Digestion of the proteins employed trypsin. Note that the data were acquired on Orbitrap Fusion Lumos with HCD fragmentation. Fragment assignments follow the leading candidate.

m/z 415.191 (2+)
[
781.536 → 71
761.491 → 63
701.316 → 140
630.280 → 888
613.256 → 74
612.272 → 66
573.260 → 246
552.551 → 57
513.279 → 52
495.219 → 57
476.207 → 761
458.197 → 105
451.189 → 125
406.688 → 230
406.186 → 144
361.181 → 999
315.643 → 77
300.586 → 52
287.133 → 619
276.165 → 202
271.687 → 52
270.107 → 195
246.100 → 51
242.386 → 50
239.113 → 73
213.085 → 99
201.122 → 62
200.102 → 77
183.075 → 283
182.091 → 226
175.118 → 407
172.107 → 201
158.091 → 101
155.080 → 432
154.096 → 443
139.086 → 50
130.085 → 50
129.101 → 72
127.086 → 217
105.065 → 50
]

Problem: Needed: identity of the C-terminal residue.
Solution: Residue: arginine (R).

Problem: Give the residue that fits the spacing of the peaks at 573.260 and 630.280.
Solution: The residue matching the gap of 57.020 is glycine (G), residue mass 57.021.

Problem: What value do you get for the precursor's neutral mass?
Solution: From (m/z − 1.00728) × 2 we get 828.367 Da.

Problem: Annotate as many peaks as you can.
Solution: 175.118 y1 +R; 361.181 y3 +GE; 476.207 y4 +D; 573.260 y5 +P; 287.133 y5++; 630.280 y6 +G; 315.643 y6++; 701.316 y7 +A; 200.102 b2 +QA; 158.091 y1-NH3; 458.197 y4-H2O; 612.272 y6-H2O; 613.256 y6-NH3; 182.091 b2-H2O; 183.075 b2-NH3; 239.113 b3-H2O; 451.189 b5-H2O; 172.107 a2; 406.186 prec-H2O++; 127.086 int. GP-CO; 155.080 int. GP; 213.085 int. PD; 270.107 int. GPD

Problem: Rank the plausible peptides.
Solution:
* QAGPDGER, almost certain, 99%

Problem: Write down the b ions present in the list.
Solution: b2.

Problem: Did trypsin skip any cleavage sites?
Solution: None present.

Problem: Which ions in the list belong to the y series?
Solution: y1, y3, y4, y5, y6 and y7.